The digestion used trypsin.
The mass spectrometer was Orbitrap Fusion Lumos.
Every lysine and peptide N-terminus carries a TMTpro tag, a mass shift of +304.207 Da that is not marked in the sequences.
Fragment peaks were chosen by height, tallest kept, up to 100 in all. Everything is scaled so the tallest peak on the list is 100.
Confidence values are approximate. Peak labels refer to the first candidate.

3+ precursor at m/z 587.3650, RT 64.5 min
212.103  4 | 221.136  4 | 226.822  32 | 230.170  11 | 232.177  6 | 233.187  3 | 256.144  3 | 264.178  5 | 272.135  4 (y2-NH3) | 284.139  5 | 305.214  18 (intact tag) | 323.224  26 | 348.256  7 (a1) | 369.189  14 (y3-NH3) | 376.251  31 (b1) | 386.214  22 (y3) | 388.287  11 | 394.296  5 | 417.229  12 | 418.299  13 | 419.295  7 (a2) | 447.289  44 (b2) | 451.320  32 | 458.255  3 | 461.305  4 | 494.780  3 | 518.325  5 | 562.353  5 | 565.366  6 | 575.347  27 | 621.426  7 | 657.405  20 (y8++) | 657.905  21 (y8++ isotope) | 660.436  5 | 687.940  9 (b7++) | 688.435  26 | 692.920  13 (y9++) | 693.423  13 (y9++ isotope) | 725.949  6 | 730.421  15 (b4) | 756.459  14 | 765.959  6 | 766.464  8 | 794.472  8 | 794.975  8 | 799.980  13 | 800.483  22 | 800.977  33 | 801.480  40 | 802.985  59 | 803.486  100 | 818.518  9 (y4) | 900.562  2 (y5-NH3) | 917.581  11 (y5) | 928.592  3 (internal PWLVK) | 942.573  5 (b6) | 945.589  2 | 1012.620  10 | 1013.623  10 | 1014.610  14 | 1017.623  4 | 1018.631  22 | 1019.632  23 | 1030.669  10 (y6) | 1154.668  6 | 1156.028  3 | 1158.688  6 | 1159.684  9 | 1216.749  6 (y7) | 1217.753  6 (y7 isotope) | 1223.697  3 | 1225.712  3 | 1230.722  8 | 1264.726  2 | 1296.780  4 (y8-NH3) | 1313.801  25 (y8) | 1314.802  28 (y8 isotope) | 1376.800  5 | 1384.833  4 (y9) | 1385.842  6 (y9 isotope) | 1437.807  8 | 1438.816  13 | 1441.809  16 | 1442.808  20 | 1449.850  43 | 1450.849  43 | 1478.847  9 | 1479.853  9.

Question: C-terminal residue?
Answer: Arginine (R)

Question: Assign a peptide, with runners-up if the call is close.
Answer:
- AAPWLVKPNR (confident)

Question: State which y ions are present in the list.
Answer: y3, y4, y5, y6, y7, y8 and y9.